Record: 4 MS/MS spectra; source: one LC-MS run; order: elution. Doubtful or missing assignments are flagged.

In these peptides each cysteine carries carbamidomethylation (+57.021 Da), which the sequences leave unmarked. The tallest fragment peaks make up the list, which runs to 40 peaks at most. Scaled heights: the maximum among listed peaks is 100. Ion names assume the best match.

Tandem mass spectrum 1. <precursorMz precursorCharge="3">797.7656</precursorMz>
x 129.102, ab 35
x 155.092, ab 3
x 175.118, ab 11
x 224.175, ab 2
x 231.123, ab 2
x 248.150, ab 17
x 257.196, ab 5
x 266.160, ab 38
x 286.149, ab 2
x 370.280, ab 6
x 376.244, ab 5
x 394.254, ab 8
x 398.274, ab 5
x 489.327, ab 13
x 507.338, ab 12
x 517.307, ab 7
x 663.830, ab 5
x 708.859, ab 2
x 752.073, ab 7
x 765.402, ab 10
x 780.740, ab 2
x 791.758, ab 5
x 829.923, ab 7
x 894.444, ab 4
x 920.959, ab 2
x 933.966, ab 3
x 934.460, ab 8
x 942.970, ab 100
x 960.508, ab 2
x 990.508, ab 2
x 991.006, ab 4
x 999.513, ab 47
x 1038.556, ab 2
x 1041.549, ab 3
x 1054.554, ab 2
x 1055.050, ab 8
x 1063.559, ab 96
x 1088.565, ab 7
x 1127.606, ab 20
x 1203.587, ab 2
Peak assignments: 175.118: y1, 517.307: y4, 960.508: y8, 1088.565: y9, 1203.587: y10, 708.859: y12 2+, 765.402: y13 2+, 829.923: y14 2+, 894.444: y15 2+, 942.970: y16 2+, 999.513: y17 2+, 1063.559: y18 2+, 1127.606: y19 2+, 752.073: y19 3+, 266.160: b2, 394.254: b3, 507.338: b4, 286.149: y2-NH3, 933.966: y16-H2O 2+, 934.460: y16-NH3 2+, 990.508: y17-H2O 2+, 991.006: y17-NH3 2+, 1054.554: y18-H2O 2+, 1055.050: y18-NH3 2+, 248.150: b2-H2O, 376.244: b3-H2O, 489.327: b4-H2O, 791.758: p-H2O 3+, 257.196: internal KK, 370.280: internal KKL
Assignment: HKKLPEELGRDQNTVETLQR [0.99]
Molecular formula: C101H171N33O34
Mass error: +3.5 ppm
Protein: Spectrin beta chain, non-erythrocytic 1 (SPTBN1, Q01082)
Taxon: Homo sapiens
Stretches of unproven order: G9-R10, N13-E16, T17-Q19

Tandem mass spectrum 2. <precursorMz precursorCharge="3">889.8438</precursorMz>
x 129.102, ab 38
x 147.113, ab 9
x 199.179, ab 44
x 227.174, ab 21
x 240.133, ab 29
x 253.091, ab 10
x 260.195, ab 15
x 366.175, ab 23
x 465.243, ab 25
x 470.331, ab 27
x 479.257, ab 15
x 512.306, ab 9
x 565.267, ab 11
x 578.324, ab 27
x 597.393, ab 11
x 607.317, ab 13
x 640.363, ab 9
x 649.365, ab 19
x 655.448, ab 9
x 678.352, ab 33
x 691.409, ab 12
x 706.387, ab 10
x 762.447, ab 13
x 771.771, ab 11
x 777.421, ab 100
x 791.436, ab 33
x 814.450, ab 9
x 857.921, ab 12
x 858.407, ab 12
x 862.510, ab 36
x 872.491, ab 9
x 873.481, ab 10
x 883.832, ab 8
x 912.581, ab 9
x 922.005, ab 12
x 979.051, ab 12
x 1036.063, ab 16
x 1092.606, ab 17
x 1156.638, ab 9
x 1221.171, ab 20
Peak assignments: 147.113: y1, 260.195: y2, 470.331: y4, 655.448: y6, 912.581: y8, 922.005: y16 2+, 1036.063: y18 2+, 1092.606: y19 2+, 1221.171: y21 2+, 814.450: y21 3+, 227.174: b2, 597.393: b5, 129.102: y1-H2O, 199.179: a2, 883.832: p-H2O 3+
Assignment: LIEKLDIKLDSEDKDKEGKPLLK [0.90]
Molecular formula: C119H207N29O39
Mass error: -0.4 ppm
Protein: Elongation factor 2 (EEF2, P13639)
Taxon: Homo sapiens
Stretches of unproven order: E3-K4, D6-I7, K8-D15, K16-E17, G18-K19, P20-L21

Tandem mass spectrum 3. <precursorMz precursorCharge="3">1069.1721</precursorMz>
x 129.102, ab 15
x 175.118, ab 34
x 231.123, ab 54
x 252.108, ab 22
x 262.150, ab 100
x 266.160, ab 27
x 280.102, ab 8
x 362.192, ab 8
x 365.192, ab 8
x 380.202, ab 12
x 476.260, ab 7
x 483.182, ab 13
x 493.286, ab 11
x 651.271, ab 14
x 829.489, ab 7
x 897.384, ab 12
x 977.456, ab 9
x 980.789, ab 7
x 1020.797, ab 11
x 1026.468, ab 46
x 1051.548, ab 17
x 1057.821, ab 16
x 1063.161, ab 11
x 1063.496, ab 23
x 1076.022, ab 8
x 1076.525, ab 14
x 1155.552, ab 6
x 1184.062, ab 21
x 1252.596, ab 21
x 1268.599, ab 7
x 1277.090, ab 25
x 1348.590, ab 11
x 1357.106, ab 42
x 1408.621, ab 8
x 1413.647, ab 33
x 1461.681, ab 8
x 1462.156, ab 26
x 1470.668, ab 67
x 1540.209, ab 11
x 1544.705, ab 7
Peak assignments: 175.118: y1, 262.150: y2, 897.384: y7, 1252.596: y10, 1076.022: y17 2+, 1184.062: y19 2+, 1277.090: y21 2+, 1357.106: y22 2+, 1413.647: y23 2+, 1470.668: y24 2+, 1026.468: y25 3+, 266.160: b2, 380.202: b3, 493.286: b4, 977.456: b16 2+, 1348.590: y22-NH3 2+, 1462.156: y24-NH3 2+, 362.192: b3-H2O, 476.260: b4-NH3, 1063.161: p-H2O 3+, 1063.496: p-NH3 3+, 252.108: internal HN, 365.192: internal HNL, 1076.525: y17 2+ iso1
Assignment: KHNLCGESEKEQIREDILENQFMDSR [0.90]
Molecular formula: C132H213N41O48S2
Mass error: +0.5 ppm
Protein: Glutathione S-transferase Mu 2 (GSTM2, P28161)
Taxon: Homo sapiens
Stretches of unproven order: G6-E7, S8-E9, K10-D16, I17-E19, N20-D24

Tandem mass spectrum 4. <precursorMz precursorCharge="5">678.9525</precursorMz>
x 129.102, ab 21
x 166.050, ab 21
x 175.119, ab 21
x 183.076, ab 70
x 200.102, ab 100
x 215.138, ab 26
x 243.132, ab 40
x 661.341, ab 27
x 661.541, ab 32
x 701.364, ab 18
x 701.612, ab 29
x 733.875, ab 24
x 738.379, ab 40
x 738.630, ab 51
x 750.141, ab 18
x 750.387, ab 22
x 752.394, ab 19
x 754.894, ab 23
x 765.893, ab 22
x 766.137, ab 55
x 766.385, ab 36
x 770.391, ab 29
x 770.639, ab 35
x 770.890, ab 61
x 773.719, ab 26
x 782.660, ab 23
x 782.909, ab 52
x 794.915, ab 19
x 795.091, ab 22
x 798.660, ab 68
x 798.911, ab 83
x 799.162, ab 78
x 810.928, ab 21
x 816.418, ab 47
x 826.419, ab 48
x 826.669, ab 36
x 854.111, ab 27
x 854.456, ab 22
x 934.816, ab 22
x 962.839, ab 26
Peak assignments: 175.119: y1, 773.719: y19 3+, 816.418: y20 3+, 854.111: y21 3+, 934.816: y23 3+, 200.102: b2, 183.076: b2-NH3
Assignment: AQLEFNQIKAEIERKLAEKDEEM[Oxidation]EQAKR [0.60] or something else [0.40]

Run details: Taxon: Homo sapiens. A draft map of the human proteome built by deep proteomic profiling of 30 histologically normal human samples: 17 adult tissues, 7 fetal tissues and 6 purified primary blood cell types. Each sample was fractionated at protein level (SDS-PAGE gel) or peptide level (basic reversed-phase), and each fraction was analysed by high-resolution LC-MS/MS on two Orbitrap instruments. Experimental condition: clinical group: histologically normal; time: fetal; material: heart; extract: basic reversed-phase peptide fractionation; method: basic reversed-phase fractionation, LTQ Orbitrap Elite; fraction: 29. Digest: trypsin. Fragmentation technique: HCD.